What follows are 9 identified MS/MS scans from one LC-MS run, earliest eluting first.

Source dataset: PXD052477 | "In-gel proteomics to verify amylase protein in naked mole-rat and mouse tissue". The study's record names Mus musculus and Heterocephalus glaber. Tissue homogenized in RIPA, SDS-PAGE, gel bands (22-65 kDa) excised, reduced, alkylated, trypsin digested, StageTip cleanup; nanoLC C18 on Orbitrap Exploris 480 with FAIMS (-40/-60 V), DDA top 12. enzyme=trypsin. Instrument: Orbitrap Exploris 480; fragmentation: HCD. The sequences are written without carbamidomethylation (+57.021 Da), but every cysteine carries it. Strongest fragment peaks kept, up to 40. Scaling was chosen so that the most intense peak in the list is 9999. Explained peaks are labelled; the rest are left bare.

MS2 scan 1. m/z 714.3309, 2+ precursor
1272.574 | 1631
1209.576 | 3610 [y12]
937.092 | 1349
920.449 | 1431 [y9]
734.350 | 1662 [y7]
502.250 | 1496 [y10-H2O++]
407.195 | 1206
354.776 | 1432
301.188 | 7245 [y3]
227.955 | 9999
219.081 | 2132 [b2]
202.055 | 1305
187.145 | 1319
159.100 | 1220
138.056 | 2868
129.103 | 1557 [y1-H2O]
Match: AM(ox)STTSVSSMQPGK, 0.90
Modified residues: oxidation on M2 | Error: +2.8 ppm | Measured neutral mass: 1426.647 Da

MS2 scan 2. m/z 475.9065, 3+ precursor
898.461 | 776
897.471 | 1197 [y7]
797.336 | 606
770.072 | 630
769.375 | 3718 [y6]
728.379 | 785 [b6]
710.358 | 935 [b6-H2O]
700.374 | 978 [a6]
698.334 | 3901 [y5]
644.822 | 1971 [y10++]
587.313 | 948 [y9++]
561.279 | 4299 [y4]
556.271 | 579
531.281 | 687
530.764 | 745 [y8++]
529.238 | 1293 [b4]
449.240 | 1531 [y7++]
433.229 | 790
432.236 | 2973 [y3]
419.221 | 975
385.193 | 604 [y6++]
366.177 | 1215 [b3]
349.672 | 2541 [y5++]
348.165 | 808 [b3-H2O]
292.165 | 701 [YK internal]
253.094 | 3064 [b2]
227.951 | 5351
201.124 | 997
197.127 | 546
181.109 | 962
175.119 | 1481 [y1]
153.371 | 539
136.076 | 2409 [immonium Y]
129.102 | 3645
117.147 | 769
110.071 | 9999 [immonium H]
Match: HDLYKAHEWAR, 0.99
Modified residues: none | Error: +1.9 ppm | Measured neutral mass: 1424.698 Da

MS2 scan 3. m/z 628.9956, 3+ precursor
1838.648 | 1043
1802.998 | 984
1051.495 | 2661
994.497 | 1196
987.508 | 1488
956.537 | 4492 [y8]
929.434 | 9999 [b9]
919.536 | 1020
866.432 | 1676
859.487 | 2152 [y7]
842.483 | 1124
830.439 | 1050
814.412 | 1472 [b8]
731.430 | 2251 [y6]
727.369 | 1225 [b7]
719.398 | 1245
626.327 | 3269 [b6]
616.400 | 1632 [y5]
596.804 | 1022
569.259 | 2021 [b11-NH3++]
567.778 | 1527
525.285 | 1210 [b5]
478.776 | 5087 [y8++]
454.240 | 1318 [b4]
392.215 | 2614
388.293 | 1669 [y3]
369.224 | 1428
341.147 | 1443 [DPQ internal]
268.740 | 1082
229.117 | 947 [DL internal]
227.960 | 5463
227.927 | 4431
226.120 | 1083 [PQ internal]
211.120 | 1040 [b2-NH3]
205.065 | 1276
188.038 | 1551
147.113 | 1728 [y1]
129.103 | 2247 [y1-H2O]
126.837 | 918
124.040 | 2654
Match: ARPEATTSDPQDLDLKK, 0.99
Modified residues: none | Error: +3.2 ppm | Measured neutral mass: 1883.965 Da

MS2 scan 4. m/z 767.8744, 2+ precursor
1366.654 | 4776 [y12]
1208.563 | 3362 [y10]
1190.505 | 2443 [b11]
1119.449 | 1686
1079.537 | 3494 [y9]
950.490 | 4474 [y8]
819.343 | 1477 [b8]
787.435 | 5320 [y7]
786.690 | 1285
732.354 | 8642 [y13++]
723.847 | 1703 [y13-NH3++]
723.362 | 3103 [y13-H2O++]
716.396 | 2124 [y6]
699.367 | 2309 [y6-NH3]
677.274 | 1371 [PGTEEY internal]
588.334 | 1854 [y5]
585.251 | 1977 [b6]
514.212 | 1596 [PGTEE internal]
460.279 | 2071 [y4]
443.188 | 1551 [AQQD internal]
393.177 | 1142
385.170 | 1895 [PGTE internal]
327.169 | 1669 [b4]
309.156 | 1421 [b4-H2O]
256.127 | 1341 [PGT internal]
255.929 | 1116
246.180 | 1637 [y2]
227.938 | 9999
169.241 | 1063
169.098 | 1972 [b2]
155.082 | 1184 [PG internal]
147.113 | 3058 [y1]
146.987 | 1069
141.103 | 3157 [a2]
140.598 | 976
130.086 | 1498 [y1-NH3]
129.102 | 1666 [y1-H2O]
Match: APGTEEYAQQDVVK, 0.99
Modified residues: none | Error: +2.0 ppm | Measured neutral mass: 1533.734 Da

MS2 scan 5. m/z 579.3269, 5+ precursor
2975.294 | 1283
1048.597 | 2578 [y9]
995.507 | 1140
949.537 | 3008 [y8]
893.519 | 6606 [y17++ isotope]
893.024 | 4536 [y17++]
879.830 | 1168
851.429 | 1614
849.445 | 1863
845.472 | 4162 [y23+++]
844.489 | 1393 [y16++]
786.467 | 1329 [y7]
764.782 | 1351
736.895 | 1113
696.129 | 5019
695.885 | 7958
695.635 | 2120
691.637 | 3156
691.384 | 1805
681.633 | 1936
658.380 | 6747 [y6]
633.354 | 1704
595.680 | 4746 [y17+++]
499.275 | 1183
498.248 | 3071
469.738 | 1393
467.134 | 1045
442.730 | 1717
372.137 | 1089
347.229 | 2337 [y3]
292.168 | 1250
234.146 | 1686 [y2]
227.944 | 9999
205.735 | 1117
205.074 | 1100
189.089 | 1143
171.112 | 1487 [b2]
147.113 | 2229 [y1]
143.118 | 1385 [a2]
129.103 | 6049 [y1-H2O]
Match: IGSTENLKHQPGGGKVQIVYKPVDLSK, 0.90
Modified residues: none | Error: +3.9 ppm | Measured neutral mass: 2891.598 Da

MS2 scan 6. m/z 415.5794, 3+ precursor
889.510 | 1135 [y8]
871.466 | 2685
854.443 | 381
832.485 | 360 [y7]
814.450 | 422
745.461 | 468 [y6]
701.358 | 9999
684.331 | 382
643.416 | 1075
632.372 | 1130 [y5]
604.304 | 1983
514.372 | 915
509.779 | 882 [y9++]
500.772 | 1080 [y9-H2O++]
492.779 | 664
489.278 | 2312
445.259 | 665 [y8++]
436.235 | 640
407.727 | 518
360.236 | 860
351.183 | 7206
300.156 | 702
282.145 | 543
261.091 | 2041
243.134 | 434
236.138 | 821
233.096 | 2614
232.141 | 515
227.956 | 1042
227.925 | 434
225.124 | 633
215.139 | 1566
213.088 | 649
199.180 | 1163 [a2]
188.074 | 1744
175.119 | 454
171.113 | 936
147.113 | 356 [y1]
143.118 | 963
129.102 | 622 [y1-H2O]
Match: LLEGSISRLEK, 0.90
Modified residues: none | Error: +2.2 ppm | Measured neutral mass: 1243.716 Da
Likely also present: MEIGLPDEKGR (3+, m/z 415.55): y1 175.119, y2 232.141, b2 261.091, y3 360.236, y4 489.278, y5 604.304, y6 701.358, y8 871.466

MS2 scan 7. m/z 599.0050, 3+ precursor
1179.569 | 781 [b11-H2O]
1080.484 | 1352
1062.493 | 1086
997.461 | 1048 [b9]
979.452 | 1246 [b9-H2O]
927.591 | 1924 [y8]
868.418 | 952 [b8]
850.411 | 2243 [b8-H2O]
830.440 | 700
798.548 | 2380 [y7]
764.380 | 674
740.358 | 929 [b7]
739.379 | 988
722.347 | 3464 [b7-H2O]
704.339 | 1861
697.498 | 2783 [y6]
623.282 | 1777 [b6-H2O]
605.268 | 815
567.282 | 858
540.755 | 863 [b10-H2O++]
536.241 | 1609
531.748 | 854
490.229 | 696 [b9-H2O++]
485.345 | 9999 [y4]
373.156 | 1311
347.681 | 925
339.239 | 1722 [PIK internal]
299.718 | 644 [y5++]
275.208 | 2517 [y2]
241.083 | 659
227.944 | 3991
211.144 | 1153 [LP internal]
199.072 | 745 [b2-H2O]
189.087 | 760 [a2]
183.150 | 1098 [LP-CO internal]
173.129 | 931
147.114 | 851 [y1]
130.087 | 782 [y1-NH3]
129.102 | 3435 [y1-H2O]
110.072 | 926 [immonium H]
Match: ESSIHSVQETVLPIKK, 0.99
Modified residues: none | Error: +2.5 ppm | Measured neutral mass: 1793.993 Da

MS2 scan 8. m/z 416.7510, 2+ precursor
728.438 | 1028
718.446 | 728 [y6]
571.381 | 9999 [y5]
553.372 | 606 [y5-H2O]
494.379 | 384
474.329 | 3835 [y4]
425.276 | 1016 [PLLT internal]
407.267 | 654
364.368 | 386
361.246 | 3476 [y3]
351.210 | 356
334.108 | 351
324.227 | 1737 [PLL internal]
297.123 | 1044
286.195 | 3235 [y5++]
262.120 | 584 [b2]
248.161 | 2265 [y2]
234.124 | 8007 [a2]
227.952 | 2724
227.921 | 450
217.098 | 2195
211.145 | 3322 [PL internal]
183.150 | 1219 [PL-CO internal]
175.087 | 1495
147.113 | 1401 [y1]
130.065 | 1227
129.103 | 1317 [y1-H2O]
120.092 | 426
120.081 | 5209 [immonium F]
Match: NFPLLTK, 0.99
Modified residues: none | Error: +2.4 ppm | Measured neutral mass: 831.487 Da

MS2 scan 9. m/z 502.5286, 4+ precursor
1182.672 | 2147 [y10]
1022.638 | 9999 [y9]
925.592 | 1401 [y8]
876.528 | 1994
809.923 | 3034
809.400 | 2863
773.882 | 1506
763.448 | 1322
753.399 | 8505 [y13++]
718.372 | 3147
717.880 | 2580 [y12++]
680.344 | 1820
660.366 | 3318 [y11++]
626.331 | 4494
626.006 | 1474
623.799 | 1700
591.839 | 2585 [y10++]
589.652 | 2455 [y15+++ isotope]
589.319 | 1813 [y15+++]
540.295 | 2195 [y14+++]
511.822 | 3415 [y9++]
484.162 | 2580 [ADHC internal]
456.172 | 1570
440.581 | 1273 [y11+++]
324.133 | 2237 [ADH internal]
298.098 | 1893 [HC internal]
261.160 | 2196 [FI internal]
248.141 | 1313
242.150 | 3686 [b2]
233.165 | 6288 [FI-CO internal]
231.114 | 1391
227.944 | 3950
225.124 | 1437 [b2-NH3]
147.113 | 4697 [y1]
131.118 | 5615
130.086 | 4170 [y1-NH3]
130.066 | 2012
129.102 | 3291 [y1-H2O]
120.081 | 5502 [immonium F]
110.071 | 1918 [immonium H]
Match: LQFIADHCPPLRVEALK, 0.99
Modified residues: only the fixed ones | Error: +4.1 ppm | Measured neutral mass: 2006.085 Da